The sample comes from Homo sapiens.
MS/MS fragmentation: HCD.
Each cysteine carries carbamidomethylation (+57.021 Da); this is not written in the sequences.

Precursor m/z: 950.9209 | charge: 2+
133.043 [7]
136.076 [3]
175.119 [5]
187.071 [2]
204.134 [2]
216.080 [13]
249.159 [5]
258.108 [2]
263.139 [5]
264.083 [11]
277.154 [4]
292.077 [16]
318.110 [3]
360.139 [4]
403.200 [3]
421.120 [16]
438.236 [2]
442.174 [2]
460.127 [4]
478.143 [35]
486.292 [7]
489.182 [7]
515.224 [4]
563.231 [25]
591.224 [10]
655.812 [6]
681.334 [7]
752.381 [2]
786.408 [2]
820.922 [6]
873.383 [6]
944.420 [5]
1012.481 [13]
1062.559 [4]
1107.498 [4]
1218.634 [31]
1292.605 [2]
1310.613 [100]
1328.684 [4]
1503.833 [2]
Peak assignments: [(133.04, "a(1)"), (136.08, "imm Y"), (187.07, "internal-EG"), (204.13, "y(2)"), (264.08, "a(2)"), (292.08, "b(2)"), (318.11, "internal-MEG"), (421.12, "b(3)"), (438.24, "y(4)"), (460.13, "b(4)-H2O"), (478.14, "b(4)"), (563.23, "a(5)"), (591.22, "b(5)"), (655.81, "y(13)^2"), (681.33, "y(6)"), (1012.48, "y(9)"), (1292.61, "y(13)-H2O"), (1310.61, "y(13)")]
Rank 1: CMEGIPGGSPYAGWAYGK
Chance of being right: 99%
Close rivals: none close
PTMs: only the fixed ones | Monoisotopic mass: 1899.8284 Da | Precursor mass error: -0.6 ppm | Cleavages seen: 8 of 17 | Protein match: Erythroid transcription factor (GATA1, P15976) | Position in protein: 83-100 | Taxon: Homo sapiens | Precursor neutral mass: 1899.827 Da | Order not fixed by the main ion series: C1-M2, P6-S9, P10-A12, G13-W14, A15-Y16, G17-K18